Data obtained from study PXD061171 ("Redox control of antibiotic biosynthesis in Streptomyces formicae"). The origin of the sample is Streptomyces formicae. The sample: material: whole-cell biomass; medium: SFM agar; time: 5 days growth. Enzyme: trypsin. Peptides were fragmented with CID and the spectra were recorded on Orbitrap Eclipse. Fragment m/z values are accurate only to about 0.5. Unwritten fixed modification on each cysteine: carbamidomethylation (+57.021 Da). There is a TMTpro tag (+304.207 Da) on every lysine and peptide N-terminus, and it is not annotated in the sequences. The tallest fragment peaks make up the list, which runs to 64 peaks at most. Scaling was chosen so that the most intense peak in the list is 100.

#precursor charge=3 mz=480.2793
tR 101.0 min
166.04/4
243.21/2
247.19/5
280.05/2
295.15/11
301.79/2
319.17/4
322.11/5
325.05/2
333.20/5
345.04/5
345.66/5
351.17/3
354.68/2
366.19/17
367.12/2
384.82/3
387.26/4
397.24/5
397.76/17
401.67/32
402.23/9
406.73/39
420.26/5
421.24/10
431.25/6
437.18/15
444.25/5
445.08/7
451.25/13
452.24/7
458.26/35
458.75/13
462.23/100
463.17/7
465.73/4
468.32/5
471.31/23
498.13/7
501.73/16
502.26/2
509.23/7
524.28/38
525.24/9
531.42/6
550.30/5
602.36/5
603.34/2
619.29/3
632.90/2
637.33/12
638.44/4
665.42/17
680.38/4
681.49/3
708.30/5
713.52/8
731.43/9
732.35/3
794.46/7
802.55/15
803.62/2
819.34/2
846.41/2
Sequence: LLAEALSDFR
Estimated confidence: 99%
Other candidates: none
Error: +0.6 ppm | Explained intensity: 39% | Bonds covered: 7 of 9 | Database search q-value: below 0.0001 | Protein: Transcriptional regulator, SARP family (KY5_4192c, A0A291QBN4) | Position in protein: 789-798 | Precursor neutral mass: 1437.816 Da
Assignments:
y_5^2 319.17
y_2 322.11
b_4^2 366.19
b_5^2 401.67
y_3 437.18
b_6^2 458.26
b_7^2 501.73
y_4 524.28
y_4 isotope 525.24
b_2 531.42
b_3 602.36
b_3 isotope 603.34
y_5-H2O 619.29
y_5 637.33
y_5 isotope 638.44
y_6 708.30
b_4-H2O 713.52
b_4 731.43
b_4 isotope 732.35
b_5 802.55
b_5 isotope 803.62